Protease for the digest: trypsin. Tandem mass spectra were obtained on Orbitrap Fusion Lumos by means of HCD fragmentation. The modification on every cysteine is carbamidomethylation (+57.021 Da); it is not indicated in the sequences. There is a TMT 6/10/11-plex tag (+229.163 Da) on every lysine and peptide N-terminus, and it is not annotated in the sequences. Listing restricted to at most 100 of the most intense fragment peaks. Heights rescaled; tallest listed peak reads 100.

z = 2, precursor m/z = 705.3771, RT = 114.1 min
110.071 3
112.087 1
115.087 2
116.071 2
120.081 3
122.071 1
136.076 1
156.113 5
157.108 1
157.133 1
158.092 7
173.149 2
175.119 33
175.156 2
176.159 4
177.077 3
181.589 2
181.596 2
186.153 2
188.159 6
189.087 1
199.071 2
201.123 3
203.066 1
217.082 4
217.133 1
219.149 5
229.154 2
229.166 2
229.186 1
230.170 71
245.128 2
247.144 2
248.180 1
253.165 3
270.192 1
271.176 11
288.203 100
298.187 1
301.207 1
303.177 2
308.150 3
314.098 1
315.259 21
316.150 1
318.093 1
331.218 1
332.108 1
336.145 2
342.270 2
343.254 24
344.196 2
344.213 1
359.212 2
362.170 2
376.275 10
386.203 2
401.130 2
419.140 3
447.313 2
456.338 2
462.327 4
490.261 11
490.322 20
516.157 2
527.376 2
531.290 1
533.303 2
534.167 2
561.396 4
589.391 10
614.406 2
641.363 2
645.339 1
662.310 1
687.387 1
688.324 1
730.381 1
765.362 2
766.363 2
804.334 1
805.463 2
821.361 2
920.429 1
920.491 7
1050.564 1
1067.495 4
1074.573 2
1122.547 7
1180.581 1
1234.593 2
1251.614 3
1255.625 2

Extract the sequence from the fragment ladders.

At charge 2+, a precursor m/z of 705.3771 gives a neutral mass of 1408.740 Da.

Stepping through the y ions from the C-terminus, beginning from water plus a proton (19.018):
y1 175.119: +156.101 = R
y2 288.203: +113.084 = L/I
y4 490.261: +202.058 = possibly A + M, or D + S (order not shown)
y? 821.361: +331.100 = residues not identified by this step
y? 920.429: +99.068 = V
y? 1067.495: +147.066 = F
From the final y ion to the whole peptide (MH+): 342.25 = L/I with the terminal +229.16

b ladder as read from the N-terminus, with a proton (1.007) as the base:
b1 343.254: +342.247 = L/I with the terminal +229.16
b2 490.322: +147.068 = F
b3 589.391: +99.069 = V
b5 805.463: +216.072 = possibly D + T, or E + S (order not shown)
b6 920.491: +115.028 = D
b8 1122.547: +202.056 = possibly D + S (order not shown)
From the last b ion to the whole peptide (MH+ - H2O): 269.19 = possibly L/I + R (order not shown)

From these steps alone: LFV(216.072 Da)D(202.056 Da)LR. Mass does not tell L from I, so L stands for either.

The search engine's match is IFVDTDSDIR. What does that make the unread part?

Gap 216.072 -> DT (216.075)
Gap 202.056 -> SD (202.059)
The whole peptide comes to 1408.740 Da, against 1408.740 measured.

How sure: 0.99
Fragment matches:
ion	m/z
imm(R-NH3)	112.087
imm(F)	120.081
y1-H2O	157.108
y1-NH3	158.092
y1	175.119
DT-CO internal	189.087
DT-H2O internal	199.071
DS internal	203.066
DT internal	217.082
FV-CO internal	219.149
intact tag	230.170
FV internal	247.144
y2-H2O	270.192
y2-NH3	271.176
y2	288.203
DTD-H2O internal	314.098
a1	315.259
VDT internal	316.150
DSD internal	318.093
DTD internal	332.108
b1	343.254
FVD internal	362.170
y3-NH3	386.203
DTDS internal	419.140
a2	462.327
y4	490.261
b2	490.322
a3	561.396
b3	589.391
y6-H2O	688.324
y7-NH3	804.334
b5	805.463
y7	821.361
y8	920.429
b6	920.491
y9	1067.495
b8	1122.547